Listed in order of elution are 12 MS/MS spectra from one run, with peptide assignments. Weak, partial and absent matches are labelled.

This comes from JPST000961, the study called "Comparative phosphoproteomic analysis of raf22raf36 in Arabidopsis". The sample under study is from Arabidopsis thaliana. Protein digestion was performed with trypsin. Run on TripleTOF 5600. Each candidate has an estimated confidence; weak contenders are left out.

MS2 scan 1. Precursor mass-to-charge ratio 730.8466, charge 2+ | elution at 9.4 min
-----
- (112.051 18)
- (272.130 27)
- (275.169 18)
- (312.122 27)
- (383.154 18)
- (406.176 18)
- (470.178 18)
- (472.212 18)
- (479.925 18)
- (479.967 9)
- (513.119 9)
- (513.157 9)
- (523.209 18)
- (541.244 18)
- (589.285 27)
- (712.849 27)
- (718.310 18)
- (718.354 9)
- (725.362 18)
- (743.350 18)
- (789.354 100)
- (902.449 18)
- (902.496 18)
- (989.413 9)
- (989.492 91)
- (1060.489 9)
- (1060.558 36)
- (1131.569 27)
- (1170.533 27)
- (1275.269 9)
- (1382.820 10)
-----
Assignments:
275.17 → y2 +QK
589.29 → y5 +DAQ
789.35 → y7 +AE
902.45 → y8 +L
989.49 → y9 +S
1131.57 → y11 +AA
472.21 → b5
743.35 → b8 +SLA
312.12 → b3-H2O
383.15 → b4-H2O
First choice: EAEAASLAEDAQQK
Match confidence: very likely, 90%
Molecular formula: C59H97N17O26 | Residues whose order the peaks leave open: E1-E3, D10-Q12, Q13-K14

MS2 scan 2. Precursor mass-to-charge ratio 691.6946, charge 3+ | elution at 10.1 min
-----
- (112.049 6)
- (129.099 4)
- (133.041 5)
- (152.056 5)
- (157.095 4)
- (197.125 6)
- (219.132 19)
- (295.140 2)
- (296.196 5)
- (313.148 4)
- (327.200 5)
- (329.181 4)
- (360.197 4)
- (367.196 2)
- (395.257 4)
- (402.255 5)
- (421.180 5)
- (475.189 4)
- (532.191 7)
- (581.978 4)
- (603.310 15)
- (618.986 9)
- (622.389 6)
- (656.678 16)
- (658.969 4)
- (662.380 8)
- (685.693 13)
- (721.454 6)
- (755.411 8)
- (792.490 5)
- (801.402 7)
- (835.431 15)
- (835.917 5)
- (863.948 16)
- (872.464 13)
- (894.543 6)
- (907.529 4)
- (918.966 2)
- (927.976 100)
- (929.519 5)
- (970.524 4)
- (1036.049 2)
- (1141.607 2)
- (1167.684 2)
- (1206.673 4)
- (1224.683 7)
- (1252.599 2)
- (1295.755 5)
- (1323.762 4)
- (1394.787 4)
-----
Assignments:
219.13 → y2 +LS
157.10 → b2 +VG
603.31 → b7
801.40 → b9 +PT
929.52 → b10 +K
1224.68 → b13 +PVV
1323.76 → b14 +V
662.38 → b14++
1394.79 → b15 +A
755.41 → b16++ +D
835.43 → b17++ +C[Carbamidomethyl]
863.95 → b18++ +G
927.98 → b19++ +Q
329.18 → y3-H2O
313.15 → b4-H2O
1206.67 → b13-H2O
918.97 → b19-H2O++
129.10 → a2
1295.76 → a14
685.69 → prec-H2O+++
197.13 → int. PV
296.20 → int. PVV
327.20 → int. KPT
622.39 → int. PTKPVV
133.04 → imm. C(cam)
First choice: VGSSSGKPTKPVVVADC[Carbamidomethyl]GQLS
Match confidence: near certain, 99%
Molecular formula: C87H149N25O31S | From protein: Peptidyl-prolyl cis-trans isomerase CYP18-3 (CYP18-3, P34790) | Residues whose order the peaks leave open: V1-G2, S3-K7, P8-T9, P11-V13, L20-S21

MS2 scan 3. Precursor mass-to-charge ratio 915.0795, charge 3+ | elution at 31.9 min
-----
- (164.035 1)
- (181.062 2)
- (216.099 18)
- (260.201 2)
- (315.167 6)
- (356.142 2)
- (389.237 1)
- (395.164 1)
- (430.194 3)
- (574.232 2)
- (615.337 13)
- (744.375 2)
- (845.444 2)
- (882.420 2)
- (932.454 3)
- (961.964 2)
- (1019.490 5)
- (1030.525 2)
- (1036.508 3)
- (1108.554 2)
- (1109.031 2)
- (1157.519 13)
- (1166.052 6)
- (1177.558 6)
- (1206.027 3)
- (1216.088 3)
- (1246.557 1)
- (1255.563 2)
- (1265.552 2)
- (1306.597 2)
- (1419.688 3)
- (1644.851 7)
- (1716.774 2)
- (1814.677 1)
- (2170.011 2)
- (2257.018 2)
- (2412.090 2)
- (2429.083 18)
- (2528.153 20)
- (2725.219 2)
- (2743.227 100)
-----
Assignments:
260.20 → y2 +LK
389.24 → y3 +E
615.34 → y5 +PE
744.38 → y6 +E
932.45 → y8 +ST
1019.49 → y9 +S
1177.56 → y11 +SA
1306.60 → y12 +E
1419.69 → y13 +L
1644.85 → y15 +PK
2170.01 → y19
2257.02 → y20 +S
1157.52 → y21++ +G
2429.08 → y22 +D
2528.15 → y23 +V
216.10 → b2 +SQ
315.17 → b3 +V
430.19 → b4 +D
1036.51 → y19-H3PO4++
1166.05 → y22-H3PO4++
1206.03 → y22-H2O++
1255.56 → y23-H2O++
882.42 → prec-H3PO4+++
2743.23 → prec
First choice: SQVDGSTEQS[Phospho]PKLESASSTEPEELK
Match confidence: likely, 75%
Competing matches: SQVDGST[Phospho]EQSPKLESASSTEPEELK (long shot, 20%)

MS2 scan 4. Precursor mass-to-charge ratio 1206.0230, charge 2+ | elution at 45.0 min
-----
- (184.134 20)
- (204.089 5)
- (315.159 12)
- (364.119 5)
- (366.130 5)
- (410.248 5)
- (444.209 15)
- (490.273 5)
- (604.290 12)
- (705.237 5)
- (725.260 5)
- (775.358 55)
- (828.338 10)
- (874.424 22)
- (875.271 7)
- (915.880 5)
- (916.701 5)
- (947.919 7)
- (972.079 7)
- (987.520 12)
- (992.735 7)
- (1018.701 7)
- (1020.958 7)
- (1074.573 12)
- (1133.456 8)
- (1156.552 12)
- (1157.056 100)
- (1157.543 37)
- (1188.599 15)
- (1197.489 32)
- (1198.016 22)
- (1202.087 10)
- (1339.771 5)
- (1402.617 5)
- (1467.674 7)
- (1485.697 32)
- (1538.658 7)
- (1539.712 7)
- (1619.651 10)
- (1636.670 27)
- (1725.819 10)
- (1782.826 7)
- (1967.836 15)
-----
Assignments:
604.29 → y5
775.36 → y7 +GN
874.42 → y8 +V
987.52 → y9 +L
1188.60 → y11 +NS
1485.70 → y14 +PEA
1967.84 → y19
444.21 → b4
1636.67 → b16
1725.82 → y17-H3PO4
1782.83 → y18-H3PO4
828.34 → b9-H3PO4
1619.65 → b16-NH3
1157.06 → prec-H3PO4++
1197.49 → prec-NH3++
First choice: NSLESGNGS[Phospho]PEANSLVGNDENVK
Match confidence: very likely, 85%
Molecular formula: C93H152N29O44P | Residues whose order the peaks leave open: N1-E4, S5-S9, P10-A12, N13-S14, G17-N18, D19-K23

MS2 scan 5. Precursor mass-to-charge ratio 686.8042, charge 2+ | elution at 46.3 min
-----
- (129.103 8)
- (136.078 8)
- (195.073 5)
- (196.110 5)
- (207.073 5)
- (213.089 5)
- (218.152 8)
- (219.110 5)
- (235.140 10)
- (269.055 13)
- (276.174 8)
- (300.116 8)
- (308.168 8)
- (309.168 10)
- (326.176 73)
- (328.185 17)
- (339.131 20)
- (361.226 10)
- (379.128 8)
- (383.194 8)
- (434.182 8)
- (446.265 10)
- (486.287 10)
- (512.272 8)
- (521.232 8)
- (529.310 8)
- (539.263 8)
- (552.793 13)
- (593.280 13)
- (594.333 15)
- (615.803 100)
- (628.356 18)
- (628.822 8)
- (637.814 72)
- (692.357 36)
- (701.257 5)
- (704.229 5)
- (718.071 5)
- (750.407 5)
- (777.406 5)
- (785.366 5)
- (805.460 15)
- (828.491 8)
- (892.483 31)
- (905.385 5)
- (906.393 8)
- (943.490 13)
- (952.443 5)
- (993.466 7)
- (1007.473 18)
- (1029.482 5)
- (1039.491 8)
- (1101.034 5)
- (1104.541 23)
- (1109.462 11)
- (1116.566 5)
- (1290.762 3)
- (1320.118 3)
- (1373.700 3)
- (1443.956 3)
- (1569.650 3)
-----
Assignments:
218.15 → y2 +AK
446.27 → y4 +VE
692.36 → y6 +VM[Oxidation]
805.46 → y7 +I
892.48 → y8 +S
1104.54 → y10 +PD
552.79 → y10++
269.06 → b2 +TS[Phospho]
129.10 → y1-H2O
828.49 → y8-CH4SO
637.81 → prec-H3PO4++
512.27 → int. PDSIV
First choice: TS[Phospho]PDSIVM[Oxidation]VEAK
Match confidence: very likely, 85%
Competing matches: T[Phospho]SPDSIVM[Oxidation]VEAK (long shot, 15%)
Molecular formula: C54H94N13O24PS | Residues whose order the peaks leave open: T1-S2, P3-D4, V7-M8, V9-E10, A11-K12

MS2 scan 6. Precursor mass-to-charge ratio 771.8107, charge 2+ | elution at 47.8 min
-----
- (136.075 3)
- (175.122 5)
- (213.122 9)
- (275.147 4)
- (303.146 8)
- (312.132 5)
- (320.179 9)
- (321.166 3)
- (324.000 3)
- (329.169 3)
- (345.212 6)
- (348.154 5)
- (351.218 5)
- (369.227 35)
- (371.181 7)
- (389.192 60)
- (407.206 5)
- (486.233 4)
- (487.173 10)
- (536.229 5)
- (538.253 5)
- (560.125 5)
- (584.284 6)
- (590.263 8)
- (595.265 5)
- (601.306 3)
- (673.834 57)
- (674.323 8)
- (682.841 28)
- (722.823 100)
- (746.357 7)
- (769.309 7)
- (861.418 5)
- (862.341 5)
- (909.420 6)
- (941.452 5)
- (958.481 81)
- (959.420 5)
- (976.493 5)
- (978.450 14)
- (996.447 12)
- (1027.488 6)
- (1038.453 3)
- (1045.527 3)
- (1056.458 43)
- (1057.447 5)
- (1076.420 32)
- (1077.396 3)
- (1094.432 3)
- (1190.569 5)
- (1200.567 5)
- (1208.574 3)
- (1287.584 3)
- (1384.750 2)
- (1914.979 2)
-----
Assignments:
175.12 → y1 +R
369.23 → y3 +PP
536.23 → y4 +S[Phospho]
862.34 → y6 +YY
959.42 → y7 +P
1056.46 → y8 +P
320.18 → b2 +RY
487.17 → b3 +S[Phospho]
351.22 → y3-H2O
601.31 → y5-H3PO4
861.42 → y7-H3PO4
958.48 → y8-H3PO4
1038.45 → y8-H2O
303.15 → b2-NH3
389.19 → b3-H3PO4
746.36 → b6-H3PO4
909.42 → b7-H3PO4
1076.42 → b8-H3PO4
722.82 → prec-H3PO4++
136.08 → imm. Y
First choice: RYS[Phospho]PPYYS[Phospho]PPR
Match confidence: near certain, 99%
Molecular formula: C65H93N17O23P2 | Residues whose order the peaks leave open: R1-Y2

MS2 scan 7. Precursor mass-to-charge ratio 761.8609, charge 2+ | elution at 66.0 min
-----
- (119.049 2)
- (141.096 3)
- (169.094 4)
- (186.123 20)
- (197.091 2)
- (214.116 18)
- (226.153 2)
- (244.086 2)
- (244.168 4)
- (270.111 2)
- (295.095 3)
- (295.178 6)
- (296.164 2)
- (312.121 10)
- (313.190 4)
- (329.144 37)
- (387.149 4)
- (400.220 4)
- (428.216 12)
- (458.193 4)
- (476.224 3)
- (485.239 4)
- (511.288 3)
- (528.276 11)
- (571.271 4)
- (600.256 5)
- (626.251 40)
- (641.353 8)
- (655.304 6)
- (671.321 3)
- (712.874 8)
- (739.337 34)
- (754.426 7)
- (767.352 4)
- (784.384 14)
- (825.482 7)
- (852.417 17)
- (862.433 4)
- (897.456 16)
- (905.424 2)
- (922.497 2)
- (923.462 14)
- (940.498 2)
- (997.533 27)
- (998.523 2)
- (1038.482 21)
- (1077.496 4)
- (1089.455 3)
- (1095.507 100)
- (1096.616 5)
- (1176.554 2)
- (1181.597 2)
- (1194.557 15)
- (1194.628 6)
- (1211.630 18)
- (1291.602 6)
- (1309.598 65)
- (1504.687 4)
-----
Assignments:
244.17 → y2 +PK
626.25 → y5 +SQS[Phospho]
739.34 → y6 +I
852.42 → y7 +L
923.46 → y8 +A
1038.48 → y9 +D
1095.51 → y10 +G
1194.56 → y11 +V
1309.60 → y12 +D
655.30 → y12++
214.12 → b2 +NV
329.14 → b3 +D
428.22 → b4 +V
485.24 → b5 +G
600.26 → b6 +D
784.38 → b8 +AL
897.46 → b9 +I
226.15 → y2-H2O
313.19 → y3-H3PO4
528.28 → y5-H3PO4
641.35 → y6-H3PO4
825.48 → y8-H3PO4
940.50 → y9-H3PO4
997.53 → y10-H3PO4
1077.50 → y10-H2O
1096.62 → y11-H3PO4
1176.55 → y11-H2O
1211.63 → y12-H3PO4
1291.60 → y12-H2O
197.09 → b2-NH3
312.12 → b3-NH3
767.35 → b8-NH3
1181.60 → b12-H3PO4
186.12 → a2
400.22 → a4
712.87 → prec-H3PO4++
387.15 → int. DVGD
First choice: NVDVGDALISQS[Phospho]PK
Match confidence: near certain, 98%
Molecular formula: C61H104N17O26P | Residues whose order the peaks leave open: N1-V2, S10-S12, P13-K14

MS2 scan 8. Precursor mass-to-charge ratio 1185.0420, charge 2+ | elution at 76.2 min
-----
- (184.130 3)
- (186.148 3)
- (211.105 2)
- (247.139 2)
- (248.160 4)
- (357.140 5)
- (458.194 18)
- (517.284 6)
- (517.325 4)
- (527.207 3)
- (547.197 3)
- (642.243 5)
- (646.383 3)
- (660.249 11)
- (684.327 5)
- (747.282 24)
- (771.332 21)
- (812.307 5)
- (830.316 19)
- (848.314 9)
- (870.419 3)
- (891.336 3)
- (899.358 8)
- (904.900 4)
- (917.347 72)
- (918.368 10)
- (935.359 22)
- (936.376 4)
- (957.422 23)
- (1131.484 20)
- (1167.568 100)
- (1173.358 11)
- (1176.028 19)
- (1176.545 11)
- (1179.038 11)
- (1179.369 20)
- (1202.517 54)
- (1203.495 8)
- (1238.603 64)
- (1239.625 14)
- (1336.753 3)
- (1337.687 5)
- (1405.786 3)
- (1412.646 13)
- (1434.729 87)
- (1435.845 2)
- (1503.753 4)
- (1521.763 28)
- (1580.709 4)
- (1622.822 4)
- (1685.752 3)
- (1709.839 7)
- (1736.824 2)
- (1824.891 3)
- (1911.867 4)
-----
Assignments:
248.16 → y2 +TK
771.33 → y7
957.42 → y9 +SV
1167.57 → y11 +PL
1238.60 → y12 +A
1337.69 → y13 +V
1434.73 → y14 +P
1521.76 → y15 +S
1622.82 → y16 +T
1709.84 → y17 +S
1824.89 → y18 +D
1911.87 → y19 +S
357.14 → b3 +[Acetyl]-ADQ
458.19 → b4 +T
660.25 → b6 +SD
747.28 → b7 +S
848.31 → b8 +T
935.36 → b9 +S
1131.48 → b11 +PV
1202.52 → b12 +A
1412.65 → b14 +PL
1336.75 → y14-H3PO4
1503.75 → y15-H2O
527.21 → b5-H2O
642.24 → b6-H2O
830.32 → b8-H2O
917.35 → b9-H2O
1176.03 → prec-H2O++
1176.55 → prec-NH3++
First choice: [Acetyl]-ADQTSDSTSPVAPLSVSS[Phospho]PTATK
Match confidence: toss-up, 60%
Competing matches: [Acetyl]-ADQTSDSTSPVAPLSVSSPT[Phospho]ATK (long shot, 20%); [Acetyl]-ADQTSDSTSPVAPLSVS[Phospho]SPTATK (long shot, 15%)

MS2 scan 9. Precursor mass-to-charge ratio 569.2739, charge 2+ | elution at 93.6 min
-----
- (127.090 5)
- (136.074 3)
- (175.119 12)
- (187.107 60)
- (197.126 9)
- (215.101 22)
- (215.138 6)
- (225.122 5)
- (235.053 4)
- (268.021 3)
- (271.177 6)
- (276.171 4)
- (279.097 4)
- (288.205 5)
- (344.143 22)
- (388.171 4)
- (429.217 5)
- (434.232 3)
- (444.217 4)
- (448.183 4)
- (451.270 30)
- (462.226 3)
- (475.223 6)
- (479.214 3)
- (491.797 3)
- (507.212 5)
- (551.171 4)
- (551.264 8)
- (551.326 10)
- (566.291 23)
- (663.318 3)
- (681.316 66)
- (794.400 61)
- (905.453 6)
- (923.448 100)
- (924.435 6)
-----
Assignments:
175.12 → y1 +R
288.21 → y2 +L
451.27 → y3 +Y
566.29 → y4 +D
681.32 → y5 +D
794.40 → y6 +I
923.45 → y7 +E
462.23 → y7++
215.10 → b2 +DV
344.14 → b3 +E
271.18 → y2-NH3
434.23 → y3-NH3
663.32 → y5-H2O
905.45 → y7-H2O
187.11 → a2
279.10 → int. DY
136.07 → imm. Y
First choice: DVEIDDYLR
Match confidence: near certain, 99%
Molecular formula: C49H76N12O19 | Residues whose order the peaks leave open: D1-V2

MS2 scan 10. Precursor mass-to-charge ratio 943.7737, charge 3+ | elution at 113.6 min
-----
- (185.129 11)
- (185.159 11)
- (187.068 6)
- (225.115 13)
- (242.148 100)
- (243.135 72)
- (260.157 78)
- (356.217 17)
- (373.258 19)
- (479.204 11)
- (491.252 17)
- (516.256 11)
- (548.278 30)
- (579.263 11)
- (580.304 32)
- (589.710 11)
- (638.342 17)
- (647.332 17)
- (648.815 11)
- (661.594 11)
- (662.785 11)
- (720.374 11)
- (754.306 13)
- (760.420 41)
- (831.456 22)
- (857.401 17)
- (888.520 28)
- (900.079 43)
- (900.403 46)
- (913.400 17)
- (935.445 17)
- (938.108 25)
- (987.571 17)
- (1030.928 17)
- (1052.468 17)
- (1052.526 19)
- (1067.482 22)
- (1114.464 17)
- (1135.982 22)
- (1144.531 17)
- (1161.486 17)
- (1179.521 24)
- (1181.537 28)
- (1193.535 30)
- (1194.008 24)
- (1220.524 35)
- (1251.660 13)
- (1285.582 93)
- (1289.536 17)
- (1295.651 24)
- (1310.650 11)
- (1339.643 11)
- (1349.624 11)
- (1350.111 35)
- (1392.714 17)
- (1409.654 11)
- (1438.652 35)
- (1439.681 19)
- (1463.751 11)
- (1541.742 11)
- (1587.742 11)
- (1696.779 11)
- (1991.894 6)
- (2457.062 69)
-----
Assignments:
260.16 → y2 +QL
1295.65 → y12
720.37 → y14++ +GS
1161.49 → b11
1289.54 → b12 +Q
1030.93 → b20++
1193.54 → b23++ +PDL
2457.06 → b24 +A
1285.58 → b25++ +L
1349.62 → b26++ +Q
242.15 → y2-H2O
243.14 → y2-NH3
356.22 → y3-NH3
1350.11 → y26-NH3++
580.30 → b6-H3PO4
935.45 → b10-H3PO4
1144.53 → b23-H3PO4++
1220.52 → b24-NH3++
938.11 → prec-NH3+++
185.13 → int. LA
First choice: LVSPNS[Phospho]PGSNQQTGSSSSQHPDLALQL
Match confidence: toss-up, 55%
Competing matches: LVS[Phospho]PNSPGSNQQTGSSSSQHPDLALQL (long shot, 30%)
Looks chimeric with: DAVTHLTDAQEWAGGGSM[Oxidation]VGALVGSTQR/3 at m/z 944.12, with y4 491.25, y5 548.28, b11 1181.54, b13 1438.65

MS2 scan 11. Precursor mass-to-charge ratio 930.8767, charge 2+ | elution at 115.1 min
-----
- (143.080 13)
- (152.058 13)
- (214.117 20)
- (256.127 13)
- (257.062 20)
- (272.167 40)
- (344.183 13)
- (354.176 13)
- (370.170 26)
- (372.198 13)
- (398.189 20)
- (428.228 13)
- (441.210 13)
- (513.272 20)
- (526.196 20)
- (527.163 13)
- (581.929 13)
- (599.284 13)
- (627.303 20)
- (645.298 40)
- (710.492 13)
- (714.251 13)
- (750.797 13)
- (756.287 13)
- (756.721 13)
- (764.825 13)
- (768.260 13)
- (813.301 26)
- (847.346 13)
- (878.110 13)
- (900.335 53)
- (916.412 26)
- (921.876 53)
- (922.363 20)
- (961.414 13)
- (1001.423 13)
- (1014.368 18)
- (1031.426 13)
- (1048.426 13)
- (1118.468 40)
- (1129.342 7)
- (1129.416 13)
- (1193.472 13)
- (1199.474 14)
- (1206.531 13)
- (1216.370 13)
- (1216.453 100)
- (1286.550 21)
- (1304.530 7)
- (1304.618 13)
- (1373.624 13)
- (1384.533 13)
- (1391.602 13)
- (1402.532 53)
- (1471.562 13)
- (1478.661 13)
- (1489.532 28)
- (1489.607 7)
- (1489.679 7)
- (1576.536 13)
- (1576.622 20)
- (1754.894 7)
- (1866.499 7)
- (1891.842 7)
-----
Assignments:
272.17 → y2 +PR
526.20 → y4 +SS[Phospho]
756.29 → y6 +TE
813.30 → y7 +G
900.34 → y8 +S
1014.37 → y9 +N
1129.42 → y10 +D
1216.45 → y11 +S
1402.53 → y12 +W
1489.53 → y13 +S
1576.62 → y14 +S
143.08 → b2 +AA
214.12 → b3 +A
645.30 → b7
847.35 → b9 +SD
961.41 → b10 +N
1048.43 → b11 +S
428.23 → y4-H3PO4
916.41 → y9-H3PO4
1118.47 → y11-H3PO4
1304.53 → y12-H3PO4
1384.53 → y12-H2O
1391.60 → y13-H3PO4
1471.56 → y13-H2O
354.18 → b5-H2O
441.21 → b6-H2O
1031.43 → b11-NH3
921.88 → prec-H2O++
922.36 → prec-NH3++
First choice: AAAASSWSDNSGTESS[Phospho]PR
Match confidence: very likely, 95%
Competing matches: AAAASSWSDNSGTES[Phospho]SPR (long shot, 5%)
Molecular formula: C71H110N23O34P | Residues whose order the peaks leave open: T13-E14, S15-S16, P17-R18

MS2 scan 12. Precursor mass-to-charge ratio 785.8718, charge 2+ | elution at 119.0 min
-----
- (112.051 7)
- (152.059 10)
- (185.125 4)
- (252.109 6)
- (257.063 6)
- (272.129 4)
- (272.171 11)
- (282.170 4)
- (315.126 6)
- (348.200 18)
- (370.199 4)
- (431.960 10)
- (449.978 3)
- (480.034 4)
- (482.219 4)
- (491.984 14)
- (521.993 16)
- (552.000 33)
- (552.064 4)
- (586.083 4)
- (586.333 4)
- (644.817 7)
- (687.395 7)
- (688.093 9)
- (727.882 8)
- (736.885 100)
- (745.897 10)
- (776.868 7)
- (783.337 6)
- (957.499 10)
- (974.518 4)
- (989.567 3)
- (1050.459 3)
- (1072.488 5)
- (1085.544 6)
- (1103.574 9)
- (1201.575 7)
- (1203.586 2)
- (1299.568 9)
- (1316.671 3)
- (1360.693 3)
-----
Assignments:
272.17 → y2 +PR
586.33 → y5 +TGR
687.40 → y6 +T
1072.49 → y9 +FGT[Phospho]
185.13 → b2 +LA
1299.57 → b12
974.52 → y9-H3PO4
1103.57 → y10-H3PO4
644.82 → y12-H3PO4++
482.22 → b5-NH3
1201.58 → b12-H3PO4
736.89 → prec-H3PO4++
776.87 → prec-H2O++
First choice: LAGQEFGT[Phospho]TTGRPR
Match confidence: toss-up, 50%
Competing matches: LAGQEFGTT[Phospho]TGRPR (long shot, 30%); LAGQEFGTTT[Phospho]GRPR (long shot, 10%)